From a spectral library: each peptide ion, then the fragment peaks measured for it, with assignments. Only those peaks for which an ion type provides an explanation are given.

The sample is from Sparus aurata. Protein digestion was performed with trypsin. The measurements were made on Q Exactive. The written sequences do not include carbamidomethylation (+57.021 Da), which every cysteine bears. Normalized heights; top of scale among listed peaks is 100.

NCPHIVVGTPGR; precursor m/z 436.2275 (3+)
110.072 97 immonium H
112.087 36 immonium R-NH3
175.119 85 y1
207.113 51 y4-NH3²⁺
258.145 42 int(VGT)
312.165 66 y3-NH3
329.192 99 y3
468.274 40 y9²⁺
469.251 44 y5-H2O
487.261 100 y5
586.331 56 y6
685.396 70 y7
798.480 71 y8
Chance of being right: 99%